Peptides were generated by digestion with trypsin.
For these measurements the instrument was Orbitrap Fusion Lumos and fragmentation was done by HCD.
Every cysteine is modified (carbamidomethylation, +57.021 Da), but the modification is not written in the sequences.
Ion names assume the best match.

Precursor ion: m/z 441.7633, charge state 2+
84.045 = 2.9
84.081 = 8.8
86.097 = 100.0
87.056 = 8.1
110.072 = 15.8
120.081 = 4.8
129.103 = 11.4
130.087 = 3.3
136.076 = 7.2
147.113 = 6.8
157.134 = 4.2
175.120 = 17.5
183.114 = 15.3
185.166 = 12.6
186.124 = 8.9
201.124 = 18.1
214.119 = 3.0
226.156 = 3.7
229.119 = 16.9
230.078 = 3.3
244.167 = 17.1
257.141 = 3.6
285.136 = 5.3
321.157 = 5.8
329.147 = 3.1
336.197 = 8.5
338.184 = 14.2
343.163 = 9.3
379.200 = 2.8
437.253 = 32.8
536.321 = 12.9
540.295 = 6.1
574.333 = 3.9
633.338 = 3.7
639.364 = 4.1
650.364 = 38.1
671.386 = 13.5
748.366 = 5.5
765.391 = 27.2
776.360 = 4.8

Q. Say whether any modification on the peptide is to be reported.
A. No, nothing to report.

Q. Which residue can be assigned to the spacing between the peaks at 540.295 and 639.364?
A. The peaks are 99.069 apart, matching valine (V) with residue mass 99.068.

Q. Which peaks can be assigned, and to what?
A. Imm-K-NH3 (84.08), Imm-L/I (86.10), Imm-H (110.07), Imm-F (120.08), y1-H2O (129.10), y1-NH3 (130.09), y1 (147.11), y2-H2O (226.16), y2 (244.17), a2 (257.14), b2 (285.14), b5 (540.30), b6 (639.36)

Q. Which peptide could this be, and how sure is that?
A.
1. HFLAAVPK	secure

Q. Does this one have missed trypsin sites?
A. No missed cleavages.